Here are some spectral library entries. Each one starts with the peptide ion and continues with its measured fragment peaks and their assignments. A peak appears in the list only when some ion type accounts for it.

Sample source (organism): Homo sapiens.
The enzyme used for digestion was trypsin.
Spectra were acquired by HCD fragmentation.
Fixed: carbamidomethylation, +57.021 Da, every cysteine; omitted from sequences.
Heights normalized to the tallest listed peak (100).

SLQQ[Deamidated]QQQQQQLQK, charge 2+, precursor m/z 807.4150
> 101.071 (100%) (imm. Q)
> 129.102 (34%) (y1-H2O)
> 130.086 (27%) (y1-NH3)
> 147.113 (41%) (y1)
> 173.129 (84%) (a2)
> 201.123 (43%) (b2)
> 230.114 (9%) (QQ[Deamidated]-CO internal)
> 242.150 (23%) (LQ internal)
> 257.125 (28%) (QQ internal)
> 257.160 (17%) (y2-H2O)
> 258.108 (42%) (QQ[Deamidated] internal)
> 258.145 (23%) (y2-NH3)
> 275.172 (28%) (y2)
> 329.182 (38%) (b3)
> 385.183 (22%) (QQQ internal)
> 386.167 (20%) (QQ[Deamidated]Q internal)
> 388.256 (27%) (y3)
> 430.228 (5%) (a4)
> 440.212 (5%) (b4-H2O)
> 458.229 (12%) (b4)
> 499.285 (10%) (y4-NH3)
> 514.225 (5%) (QQ[Deamidated]QQ internal)
> 516.313 (33%) (y4)
> 627.344 (9%) (y5-NH3)
> 644.368 (22%) (y5)
> 755.400 (7%) (y6-NH3)
> 772.428 (20%) (y6)
> 883.448 (16%) (y7-NH3)
> 900.479 (18%) (y7)
> 1011.514 (9%) (y8-NH3)
> 1028.547 (23%) (y8)
> 1139.574 (9%) (y9-NH3)
> 1156.592 (8%) (y9)
> 1285.630 (19%) (y10)
Estimated probability: 0.98